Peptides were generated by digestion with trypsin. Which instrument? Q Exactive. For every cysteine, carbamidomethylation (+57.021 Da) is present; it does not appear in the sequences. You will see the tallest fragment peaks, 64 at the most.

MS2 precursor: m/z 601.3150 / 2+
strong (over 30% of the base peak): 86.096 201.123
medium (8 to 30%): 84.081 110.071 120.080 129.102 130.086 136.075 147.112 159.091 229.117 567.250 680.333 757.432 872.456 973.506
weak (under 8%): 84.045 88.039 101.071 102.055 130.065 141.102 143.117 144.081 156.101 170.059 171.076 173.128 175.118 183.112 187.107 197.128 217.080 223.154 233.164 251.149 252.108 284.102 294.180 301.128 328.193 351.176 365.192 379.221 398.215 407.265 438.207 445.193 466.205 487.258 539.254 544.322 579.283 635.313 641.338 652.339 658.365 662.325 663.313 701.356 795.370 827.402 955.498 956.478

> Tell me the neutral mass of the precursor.
1200.615 Da, which is the difference m/z − 1.00728 multiplied by 2.

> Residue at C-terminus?
That is lysine (K).

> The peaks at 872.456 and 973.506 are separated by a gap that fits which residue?
Measured gap 101.050 versus residue mass 101.048: a match to threonine (T).

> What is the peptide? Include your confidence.
1. DITDVNHIFK (prob. 99%)

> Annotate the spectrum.
147.11 y(1); 294.18 y(2); 407.27 y(3); 544.32 y(4); 658.37 y(5); 757.43 y(6); 379.22 y(6)^2+; 872.46 y(7); 973.51 y(8); 487.26 y(8)^2+; 229.12 b(2); 445.19 b(4); 129.10 y(1)-18; 130.09 y(1)-17; 641.34 y(5)-17; 955.50 y(8)-18; 956.48 y(8)-17; 88.04 a(1); 201.12 a(2); 217.08 int. TD; 223.15 int. HI-28; 251.15 int. HI; 252.11 int. NH; 351.18 int. VNH; 365.19 int. NHI; 398.22 int. HIF; 466.21 int. DVNH; 84.08 imm. K-17; 86.10 imm. L/I; 110.07 imm. H; 120.08 imm. F

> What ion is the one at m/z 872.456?
That's y(7) at m/z 872.456, in other words the last 7 residues (DVNHIFK), charge 1+.

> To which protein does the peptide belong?
STX7 (MEDL_2461, A0A8S3PSF1), residues 396 to 405.

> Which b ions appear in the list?
b2 and b4.

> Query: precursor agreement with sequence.
The error is +1.3 ppm relative to the theoretical m/z of 601.3142.